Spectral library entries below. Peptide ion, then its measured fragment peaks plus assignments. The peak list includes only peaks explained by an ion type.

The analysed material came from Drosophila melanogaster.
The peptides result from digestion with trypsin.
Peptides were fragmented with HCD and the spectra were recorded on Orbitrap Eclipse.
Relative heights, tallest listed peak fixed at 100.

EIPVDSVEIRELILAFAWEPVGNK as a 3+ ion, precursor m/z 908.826
159.091	8	immonium W
169.133	32	int PV-CO
191.118	4	int AF-CO
197.128	25	int PV
215.139	69	a2+
219.113	5	int AF
225.123	4	b2-H2O+
243.134	11	b2+
258.123	4	int AW
261.156	5	y2+
312.156	23	int PVD
318.177	19	y3+
368.193	4	int PVGN
399.187	5	int PVDS
417.246	4	y4+
497.272	10	y5-NH3+
514.298	100	y5+
569.808	36	b10++
625.329	14	y6-H2O+
627.298	5	int PVDSVE
643.340	24	y6+
747.412	5	b13++
747.915	5	b13++ iso1
829.418	51	y7+
900.455	40	y8+
928.523	5	y16++
993.043	10	y17++
1047.523	50	y9+
1086.094	12	y19++
1118.560	35	y10+
1138.607	20	b10+
1143.607	32	y20++
1193.140	10	y21++
1231.644	21	y11+
1241.667	49	y22++
1249.639	6	b11-H2O+
1344.730	6	y12+
1362.721	7	b12-H2O+
1380.736	6	b12+
1475.804	7	b13-H2O+
1493.814	7	b13+
Certainty: secure, 98%